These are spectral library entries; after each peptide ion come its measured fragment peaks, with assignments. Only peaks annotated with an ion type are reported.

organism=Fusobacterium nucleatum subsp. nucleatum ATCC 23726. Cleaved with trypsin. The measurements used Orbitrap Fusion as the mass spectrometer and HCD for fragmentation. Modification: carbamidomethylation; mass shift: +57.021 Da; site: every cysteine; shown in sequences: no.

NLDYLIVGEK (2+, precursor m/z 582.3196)
peak 129.10 I=16 <y1-H2O>
peak 130.09 I=10 <y1-NH3>
peak 136.08 I=16 <imm(Y)>
peak 147.11 I=20 <y1>
peak 200.14 I=100 <a2>
peak 201.12 I=9 <int(LD-CO)>
peak 211.11 I=15 <b2-NH3>
peak 228.13 I=26 <b2>
peak 229.12 I=6 <int(LD)>
peak 249.16 I=6 <int(YL-CO)>
peak 251.10 I=9 <int(DY-CO)>
peak 258.15 I=6 <y2-H2O>
peak 277.16 I=10 <int(YL)>
peak 279.10 I=25 <int(DY)>
peak 333.18 I=41 <y3>
peak 343.16 I=11 <b3>
peak 392.18 I=45 <int(LDY)>
peak 432.25 I=50 <y4>
peak 505.27 I=13 <int(LDYL)>
peak 545.33 I=26 <y5>
peak 658.41 I=18 <y6>
peak 821.48 I=19 <y7>
peak 936.50 I=31 <y8>
Confidence: 0.99

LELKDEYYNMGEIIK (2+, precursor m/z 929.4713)
peak 215.14 I=63 <a2>
peak 242.19 I=37 <y2-H2O>
peak 243.13 I=100 <b2>
peak 245.08 I=9 <int(DE)>
peak 246.09 I=10 <int(NM)>
peak 260.20 I=37 <y2>
peak 278.11 I=9 <int(YN)>
peak 300.16 I=13 <int(GEI)>
peak 357.21 I=11 <int(LKD)>
peak 373.28 I=15 <y3>
peak 408.14 I=15 <int(DEY)>
peak 432.16 I=12 <int(NMGE)>
peak 502.32 I=9 <y4>
peak 542.32 I=22 <y5-NH3>
peak 559.35 I=27 <y5>
peak 599.34 I=14 <b5>
peak 690.39 I=18 <y6>
peak 751.87 I=13 <y12++>
peak 804.43 I=23 <y7>
peak 967.49 I=27 <y8>
peak 1130.56 I=22 <y9>
peak 1168.55 I=10 <b9>
peak 1259.60 I=20 <y10>
peak 1356.61 I=9 <b11>
peak 1374.63 I=48 <y11>
peak 1485.66 I=10 <b12>
Confidence: 0.99

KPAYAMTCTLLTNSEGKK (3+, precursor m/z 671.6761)
peak 169.10 I=12 <int(PA)>
peak 186.12 I=22 <int(GK)>
peak 187.14 I=11 <int(TL-CO)>
peak 215.14 I=14 <int(TL)>
peak 275.21 I=10 <y2>
peak 332.16 I=16 <int(PAY)>
peak 332.23 I=28 <y3>
peak 403.20 I=22 <int(PAYA)>
peak 460.26 I=11 <b4>
peak 461.27 I=12 <y4>
peak 531.29 I=32 <b5>
peak 534.24 I=11 <int(PAYAM)>
peak 548.31 I=29 <y5>
peak 662.34 I=71 <b6>
peak 745.38 I=21 <b7-H2O>
peak 832.40 I=17 <b15-H2O++>
peak 858.47 I=11 <y8-H2O>
peak 859.46 I=11 <y8-NH3>
peak 876.48 I=100 <y8>
peak 923.41 I=21 <b8>
peak 989.56 I=30 <y9>
peak 1006.45 I=29 <b9-H2O>
peak 1024.46 I=44 <b9>
peak 1090.61 I=22 <y10>
peak 1137.54 I=20 <b10>
peak 1250.64 I=10 <b11>
Confidence: 0.99

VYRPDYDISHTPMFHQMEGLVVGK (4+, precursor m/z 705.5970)
peak 186.12 I=13 <y2-H2O>
peak 204.13 I=60 <y2>
peak 229.10 I=13 <int(PM)>
peak 303.20 I=35 <y3>
peak 419.24 I=13 <b3>
peak 614.79 I=11 <b10-H2O++>
peak 631.32 I=29 <b5>
peak 674.32 I=29 <b11++>
peak 769.01 I=16 <b19+++>
peak 776.38 I=38 <b6-H2O>
peak 788.37 I=11 <b13++>
peak 909.41 I=100 <b7>
peak 930.43 I=12 <b15++>
peak 1022.50 I=20 <b8>
peak 1091.52 I=21 <b9-H2O>
peak 1109.53 I=42 <b9>
Confidence: 0.99